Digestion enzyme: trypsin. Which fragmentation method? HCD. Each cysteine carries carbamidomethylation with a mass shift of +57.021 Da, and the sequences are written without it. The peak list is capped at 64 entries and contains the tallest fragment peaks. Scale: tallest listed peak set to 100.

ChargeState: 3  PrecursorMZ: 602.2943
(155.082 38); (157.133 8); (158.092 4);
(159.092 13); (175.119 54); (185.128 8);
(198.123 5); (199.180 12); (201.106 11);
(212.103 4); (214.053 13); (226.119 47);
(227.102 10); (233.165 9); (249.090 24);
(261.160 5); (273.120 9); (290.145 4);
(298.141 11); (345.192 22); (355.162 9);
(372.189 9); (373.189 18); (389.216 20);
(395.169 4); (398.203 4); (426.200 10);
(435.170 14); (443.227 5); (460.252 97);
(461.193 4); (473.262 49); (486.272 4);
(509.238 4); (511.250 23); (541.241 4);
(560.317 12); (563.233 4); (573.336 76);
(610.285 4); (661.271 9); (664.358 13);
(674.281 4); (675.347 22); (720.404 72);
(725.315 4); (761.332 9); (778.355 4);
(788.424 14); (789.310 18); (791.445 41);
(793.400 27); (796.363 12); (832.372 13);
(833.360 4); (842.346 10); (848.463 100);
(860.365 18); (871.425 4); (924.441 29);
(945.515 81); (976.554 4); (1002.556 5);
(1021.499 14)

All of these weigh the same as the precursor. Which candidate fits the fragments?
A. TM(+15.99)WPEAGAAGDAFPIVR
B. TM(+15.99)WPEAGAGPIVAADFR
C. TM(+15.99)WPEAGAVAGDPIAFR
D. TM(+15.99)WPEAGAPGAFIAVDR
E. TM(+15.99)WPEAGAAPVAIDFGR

D

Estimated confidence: 0.99
Fragment matches: 155.082: internal PG | 157.133: internal IA-CO | 158.092: y1-NH3 | 159.092: immonium W | 175.119: y1 | 185.128: internal IA | 226.119: internal GAP | 227.102: internal PE | 233.165: internal FI-CO | 249.090: b2 | 261.160: internal FI | 273.120: y2-NH3 | 290.145: y2 | 298.141: internal PEA | 355.162: internal PEAG | 372.189: y3-NH3 | 373.189: internal PGAF | 389.216: y3 | 426.200: internal PEAGA | 435.170: b3 | 443.227: y4-NH3 | 460.252: y4 | 473.262: y9²⁺ | 486.272: internal PGAFI | 573.336: y5 | 661.271: b5 | 720.404: y6 | 791.445: y7 | 796.363: b8-CH4SO | 832.372: a8 | 842.346: b8-H2O | 848.463: y8 | 860.365: b8 | 945.515: y9